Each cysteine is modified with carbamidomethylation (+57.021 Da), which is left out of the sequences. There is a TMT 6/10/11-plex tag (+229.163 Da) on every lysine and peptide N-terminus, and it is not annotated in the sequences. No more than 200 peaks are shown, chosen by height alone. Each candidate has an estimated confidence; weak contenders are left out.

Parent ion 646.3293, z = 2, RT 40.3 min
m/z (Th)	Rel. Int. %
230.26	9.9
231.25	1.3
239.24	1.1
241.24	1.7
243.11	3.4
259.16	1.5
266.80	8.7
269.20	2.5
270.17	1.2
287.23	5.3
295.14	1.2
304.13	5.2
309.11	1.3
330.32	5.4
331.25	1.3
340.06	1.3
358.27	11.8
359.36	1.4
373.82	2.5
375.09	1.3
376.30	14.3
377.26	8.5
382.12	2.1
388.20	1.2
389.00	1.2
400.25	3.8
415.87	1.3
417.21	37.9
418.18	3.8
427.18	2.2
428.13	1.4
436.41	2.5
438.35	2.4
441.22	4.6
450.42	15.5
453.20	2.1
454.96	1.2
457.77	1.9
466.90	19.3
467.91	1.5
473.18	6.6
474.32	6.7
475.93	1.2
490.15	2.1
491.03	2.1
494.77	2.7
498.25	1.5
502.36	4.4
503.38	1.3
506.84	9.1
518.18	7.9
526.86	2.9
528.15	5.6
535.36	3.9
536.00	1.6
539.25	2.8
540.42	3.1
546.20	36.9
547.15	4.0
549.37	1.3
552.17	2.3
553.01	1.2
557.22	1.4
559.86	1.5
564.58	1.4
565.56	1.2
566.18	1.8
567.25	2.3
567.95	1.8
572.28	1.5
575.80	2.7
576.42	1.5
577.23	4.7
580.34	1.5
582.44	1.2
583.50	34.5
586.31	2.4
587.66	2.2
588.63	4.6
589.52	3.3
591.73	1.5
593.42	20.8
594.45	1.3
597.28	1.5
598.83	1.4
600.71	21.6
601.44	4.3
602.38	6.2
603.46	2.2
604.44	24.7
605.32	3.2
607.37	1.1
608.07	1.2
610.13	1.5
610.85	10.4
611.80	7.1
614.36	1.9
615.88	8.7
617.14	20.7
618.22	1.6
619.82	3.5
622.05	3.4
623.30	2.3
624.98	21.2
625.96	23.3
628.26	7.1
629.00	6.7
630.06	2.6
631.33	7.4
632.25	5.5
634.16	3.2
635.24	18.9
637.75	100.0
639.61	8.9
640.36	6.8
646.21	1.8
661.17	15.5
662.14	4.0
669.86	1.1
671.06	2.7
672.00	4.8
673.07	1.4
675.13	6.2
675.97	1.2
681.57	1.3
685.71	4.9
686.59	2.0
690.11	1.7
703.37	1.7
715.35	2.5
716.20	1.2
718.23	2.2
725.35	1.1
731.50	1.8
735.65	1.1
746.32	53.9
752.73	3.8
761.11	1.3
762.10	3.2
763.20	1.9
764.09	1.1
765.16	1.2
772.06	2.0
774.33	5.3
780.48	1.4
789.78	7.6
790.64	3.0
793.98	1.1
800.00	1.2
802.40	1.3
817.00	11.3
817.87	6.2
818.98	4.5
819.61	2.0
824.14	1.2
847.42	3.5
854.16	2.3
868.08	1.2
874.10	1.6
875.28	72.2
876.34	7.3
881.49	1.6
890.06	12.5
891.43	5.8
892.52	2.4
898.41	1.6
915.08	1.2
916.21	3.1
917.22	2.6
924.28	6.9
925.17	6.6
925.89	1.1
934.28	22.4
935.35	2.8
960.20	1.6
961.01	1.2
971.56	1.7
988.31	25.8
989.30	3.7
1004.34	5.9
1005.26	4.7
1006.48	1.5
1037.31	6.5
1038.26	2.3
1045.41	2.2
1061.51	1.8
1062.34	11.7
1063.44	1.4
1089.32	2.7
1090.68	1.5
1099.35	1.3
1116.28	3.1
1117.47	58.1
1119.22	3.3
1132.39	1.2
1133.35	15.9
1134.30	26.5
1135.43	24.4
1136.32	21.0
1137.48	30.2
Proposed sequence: QCVEEIER (confidence 99%)
Modified residues: only the fixed ones
Elemental formula: C50[13C]4H91N14[15N]O19S
Monoisotopic mass: 1290.6441 Da
Mass error: -0.0 ppm
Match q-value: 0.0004
Protein match: Breakpoint cluster region protein (Bcr, Q6PAJ1)
Position in protein: 1072-1079
Organism: Mus musculus
Explained peaks:
304.13  y2
358.27  b1
359.36  b1 isotope
417.21  y3
418.18  y3 isotope
490.15  a2
518.18  b2
528.15  y4-H2O
546.20  y4
547.15  y4 isotope
617.14  b3
618.22  b3 isotope
675.13  y5
675.97  y5 isotope
746.32  b4
774.33  y6
875.28  b5
876.34  b5 isotope
934.28  y7
935.35  y7 isotope
988.31  b6
989.30  b6 isotope
1117.47  b7

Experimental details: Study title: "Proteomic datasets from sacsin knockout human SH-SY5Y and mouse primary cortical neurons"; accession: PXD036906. Sample organism: Mus musculus. Digestion was done with trypsin. Fragmentation technique: CID. Fragment masses are of low resolution, good to about 0.5 m/z.